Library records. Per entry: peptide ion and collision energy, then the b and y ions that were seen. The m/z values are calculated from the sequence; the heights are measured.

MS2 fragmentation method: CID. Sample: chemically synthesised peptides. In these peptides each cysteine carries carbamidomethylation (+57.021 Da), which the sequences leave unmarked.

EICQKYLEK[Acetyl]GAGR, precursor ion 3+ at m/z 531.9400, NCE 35
    175.119 (20) [y1]
    232.140 (150) [y2]
    243.134 (50) [b2]
    303.178 (130) [y3]
    330.177 (160) [y6 2+]
    360.199 (999) [y4]
    386.719 (140) [y7 2+]
    403.165 (80) [b3]
    411.694 (40) [b6 2+]
    468.251 (120) [y8 2+]
    530.305 (10) [y5]
    596.328 (350) [y10 2+]
    617.810 (130) [b9 2+]
    646.321 (50) [b10 2+]
    659.347 (390) [y6]
    676.343 (569) [y11 2+]
    681.840 (30) [b11 2+]
    710.350 (10) [b12 2+]
    772.431 (80) [y7]
    822.381 (20) [b6]
    935.495 (50) [y8]
    1063.589 (200) [y9]
    1064.508 (60) [b8]

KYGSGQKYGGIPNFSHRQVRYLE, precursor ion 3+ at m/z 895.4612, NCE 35
    493.241 (34) [b5]
    550.802 (34) [y8 2+]
    580.309 (11) [y4]
    594.318 (34) [y9 2+]
    621.299 (67) [b6]
    667.852 (45) [y10 2+]
    679.377 (34) [y5]
    724.873 (22) [y11 2+]
    749.394 (146) [b7]
    773.400 (438) [y12 2+]
    792.894 (112) [b15 2+]
    807.436 (45) [y6]
    829.942 (67) [y13 2+]
    858.452 (67) [y14 2+]
    861.423 (11) [b16 2+]
    886.963 (393) [y15 2+]
    912.457 (34) [b8]
    939.474 (45) [b17 2+]
    968.495 (999) [y16 2+]
    969.479 (382) [b9]
    1003.503 (22) [b18 2+]
    1026.500 (11) [b10]
    1032.542 (438) [y17 2+]
    1053.037 (34) [b19 2+]
    1096.572 (112) [y18 2+]
    1125.082 (236) [y19 2+]
    1131.088 (11) [b20 2+]
    1139.584 (90) [b11]
    1168.598 (180) [y20 2+]
    1197.109 (606) [y21 2+]
    1236.637 (22) [b12]
    1278.641 (415) [y22 2+]

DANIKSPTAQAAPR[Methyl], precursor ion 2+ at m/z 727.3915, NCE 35
    286.187 (40) [y2]
    301.114 (160) [b3]
    357.224 (20) [y3]
    364.706 (10) [y7 2+]
    413.233 (10) [y8 2+]
    414.198 (190) [b4]
    428.262 (60) [y4]
    513.764 (30) [b10 2+]
    520.796 (120) [y10 2+]
    542.293 (60) [b5]
    549.283 (10) [b11 2+]
    556.320 (50) [y5]
    577.338 (90) [y11 2+]
    627.357 (60) [y6]
    629.325 (200) [b6]
    634.359 (100) [y12 2+]
    669.878 (320) [y13 2+]
    825.458 (659) [y8]
    827.426 (70) [b8]
    912.490 (999) [y9]
    1040.585 (370) [y10]
    1153.669 (30) [y11]
    1168.596 (70) [b12]
    1265.648 (20) [b13]

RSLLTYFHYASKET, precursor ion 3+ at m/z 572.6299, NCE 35
    249.108 (28) [y2]
    349.671 (42) [y6 2+]
    357.224 (28) [b3]
    367.713 (28) [b6 2+]
    377.203 (28) [y3]
    418.201 (250) [y7 2+]
    441.248 (28) [b7 2+]
    464.235 (83) [y4]
    470.309 (55) [b4]
    491.735 (83) [y8 2+]
    509.777 (721) [b8 2+]
    535.272 (236) [y5]
    591.309 (402) [b9 2+]
    623.791 (14) [y10 2+]
    626.827 (305) [b10 2+]
    670.343 (319) [b11 2+]
    680.333 (125) [y11 2+]
    698.336 (416) [y6]
    734.420 (999) [b6]
    736.875 (69) [y12 2+]
    780.391 (42) [y13 2+]
    798.912 (319) [b13 2+]
    835.394 (125) [y7]
    881.488 (486) [b7]
    982.463 (28) [y8]
    1018.547 (55) [b8]
    1181.610 (14) [b9]

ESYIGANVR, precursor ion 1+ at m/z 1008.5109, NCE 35
    380.145 (20) [b3]
    388.230 (20) [y3]
    459.267 (30) [y4]
    516.289 (20) [y5]
    621.288 (20) [b6]
    629.373 (40) [y6]
    735.331 (20) [b7]
    792.436 (70) [y7]
    834.399 (40) [b8]
    879.468 (999) [y8]

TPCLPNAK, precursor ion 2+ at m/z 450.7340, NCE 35
    147.113 (10) [y1]
    199.108 (80) [b2]
    218.150 (10) [y2]
    332.193 (10) [y3]
    351.684 (280) [y6 2+]
    359.138 (20) [b3]
    400.210 (999) [y7 2+]
    429.246 (430) [y4]
    472.222 (70) [b4]
    542.330 (150) [y5]
    683.318 (20) [b6]
    702.360 (370) [y6]
    754.355 (30) [b7]
    799.413 (30) [y7]

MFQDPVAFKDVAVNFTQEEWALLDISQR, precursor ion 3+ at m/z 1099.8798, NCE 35
    390.210 (387) [y3]
    407.175 (21) [b3]
    458.267 (11) [y8 2+]
    503.294 (462) [y4]
    522.202 (86) [b4]
    590.279 (21) [b10 2+]
    618.321 (999) [y5]
    619.254 (408) [b5]
    675.332 (21) [b12 2+]
    718.323 (118) [b6]
    724.866 (32) [b13 2+]
    731.405 (881) [y6]
    744.378 (21) [y12 2+]
    781.887 (54) [b14 2+]
    789.360 (97) [b7]
    844.489 (978) [y7]
    855.421 (75) [b15 2+]
    868.436 (43) [y14 2+]
    915.526 (752) [y8]
    925.458 (86) [y15 2+]
    936.428 (118) [b8]
    969.975 (97) [b17 2+]
    974.992 (64) [y16 2+]
    1010.510 (54) [y17 2+]
    1034.496 (279) [b18 2+]
    1060.045 (54) [y18 2+]
    1064.523 (86) [b9]
    1179.550 (107) [b10]
    1181.605 (107) [y20 2+]
    1192.057 (204) [b20 2+]
    1227.575 (408) [b21 2+]
    1230.648 (333) [y10]
    1278.619 (107) [b11]
    1284.117 (655) [b22 2+]
    1290.658 (129) [y22 2+]
    1340.659 (730) [b23 2+]
    1349.656 (118) [b12]
    1359.690 (247) [y11]
    1388.719 (226) [y24 2+]
    1398.173 (591) [b24 2+]
    1446.232 (301) [y25 2+]
    1448.724 (279) [b13]
    1454.715 (795) [b25 2+]
    1487.749 (43) [y12]
    1498.231 (236) [b26 2+]
    1510.262 (43) [y26 2+]
    1562.260 (32) [b27 2+]
    1562.767 (193) [b14]
    1588.797 (75) [y13]
    1709.836 (43) [b15]
    1735.865 (32) [y14]
    1810.883 (32) [b16]
    1849.908 (43) [y15]
    1938.942 (32) [b17]

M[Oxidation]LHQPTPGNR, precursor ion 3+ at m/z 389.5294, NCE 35
    222.122 (120) [y4 2+]
    321.172 (20) [y6 2+]
    346.183 (20) [y3]
    362.676 (999) [b6 2+]
    443.236 (699) [y4]
    453.731 (20) [y8 2+]
    526.244 (10) [b4]
    724.345 (40) [b6]

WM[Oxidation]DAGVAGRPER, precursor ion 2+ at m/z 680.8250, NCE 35
    334.122 (10) [b2]
    401.214 (90) [y3]
    421.236 (20) [y8 2+]
    449.149 (20) [b3]
    456.754 (999) [y9 2+]
    514.268 (120) [y10 2+]
    520.186 (20) [b4]
    577.208 (20) [b5]
    593.769 (20) [b11 2+]
    614.337 (30) [y5]
    747.313 (10) [b7]
    841.464 (20) [y8]
    912.501 (30) [y9]
    960.436 (40) [b9]
    1027.528 (10) [y10]
    1186.531 (60) [b11]

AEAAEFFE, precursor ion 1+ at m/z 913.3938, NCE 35
    272.124 (30) [b3]
    295.129 (30) [y2]
    343.161 (20) [b4]
    442.197 (30) [y3]
    472.204 (130) [b5]
    571.240 (70) [y4]
    619.272 (629) [b6]
    642.277 (50) [y5]
    713.314 (110) [y6]
    766.341 (999) [b7]